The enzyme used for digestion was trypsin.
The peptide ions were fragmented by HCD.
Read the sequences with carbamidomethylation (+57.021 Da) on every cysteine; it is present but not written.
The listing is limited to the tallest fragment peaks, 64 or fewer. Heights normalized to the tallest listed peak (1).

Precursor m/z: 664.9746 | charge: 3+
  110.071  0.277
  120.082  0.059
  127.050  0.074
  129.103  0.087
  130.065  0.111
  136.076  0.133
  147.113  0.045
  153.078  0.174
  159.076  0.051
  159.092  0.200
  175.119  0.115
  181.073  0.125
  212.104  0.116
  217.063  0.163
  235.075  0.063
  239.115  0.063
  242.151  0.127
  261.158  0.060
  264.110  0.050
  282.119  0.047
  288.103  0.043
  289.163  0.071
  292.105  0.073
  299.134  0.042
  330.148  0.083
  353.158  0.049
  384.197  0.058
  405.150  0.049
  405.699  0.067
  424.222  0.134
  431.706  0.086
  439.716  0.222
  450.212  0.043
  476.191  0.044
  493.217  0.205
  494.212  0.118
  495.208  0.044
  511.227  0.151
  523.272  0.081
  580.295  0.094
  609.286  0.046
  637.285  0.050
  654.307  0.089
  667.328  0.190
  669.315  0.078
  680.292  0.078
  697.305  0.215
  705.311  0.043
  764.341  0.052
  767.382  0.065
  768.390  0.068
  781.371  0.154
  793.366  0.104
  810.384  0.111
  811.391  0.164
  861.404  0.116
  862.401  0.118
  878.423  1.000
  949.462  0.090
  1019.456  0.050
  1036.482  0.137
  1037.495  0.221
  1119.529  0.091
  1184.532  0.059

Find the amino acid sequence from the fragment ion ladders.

Taking the precursor at m/z 664.9746 with its charge of 3+, we get a neutral mass of 1991.902 Da.

Starting from water plus a proton (19.018), the y series reads from the C-terminus:
y1 175.119: +156.101 = R
y2 289.163: +114.044 = N
y4 523.272: +234.109 = a gap, perhaps A + Y, or F + S, or H + P
y5 580.295: +57.023 = G
y6 667.328: +87.033 = S
y7 781.371: +114.043 = N
y8 878.423: +97.052 = P
y9 949.462: +71.039 = A
Remaining mass between the last y ion and MH+: 1043.45 = residues left unassigned

b ions in order from the N-terminus, measured from a proton (1.007):
b1 181.073: +180.066 = H with the terminal +43.01
b2 282.119: +101.046 = T
b3 353.158: +71.039 = A
b5 511.227: +158.069 = a gap, perhaps A + S, or G + T
b6 697.305: +186.078 = W
b7 810.384: +113.079 = L/I

From b 810.384, y 949.462 and the neutral mass: 234.07 = a gap, perhaps M(+15.99) + S

Result: [+43.0058]-HTA[gap 158.069]WL[gap 234.07]APNSG[gap 234.109]NR, incomplete where a mass is shown. Each L may be isoleucine.

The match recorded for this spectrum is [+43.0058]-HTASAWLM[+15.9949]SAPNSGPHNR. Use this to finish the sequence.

158.069 = SA (calculated 158.069)
234.07 = M[+15.9949]S (calculated 234.067)
234.109 = PH (calculated 234.112)
Whole peptide: calculated 1991.902 Da, measured 1991.902.

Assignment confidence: high
Annotation: 110.071 = immonium H | 153.078 = a1+ | 159.076 = int. AS | 159.092 = immonium W | 175.119 = y1+ | 181.073 = b1+ | 212.104 = int. PN | 217.063 = int. M[+15.9949]S-H2O | 235.075 = int. M[+15.9949]S | 264.110 = b2-H2O+ | 282.119 = b2+ | 289.163 = y2+ | 299.134 = int. PNS | 353.158 = b3+ | 405.699 = b7++ | 439.716 = y8++ | 493.217 = b5-H2O+ | 511.227 = b5+ | 523.272 = y4+ | 580.295 = y5+ | 667.328 = y6+ | 669.315 = a6+ | 697.305 = b6+ | 764.341 = y7-NH3+ | 781.371 = y7+ | 810.384 = b7+ | 861.404 = y8-NH3+ | 862.401 = y8-NH3+ isotope | 878.423 = y8+ | 949.462 = y9+ | 1119.529 = y11-CH4SO+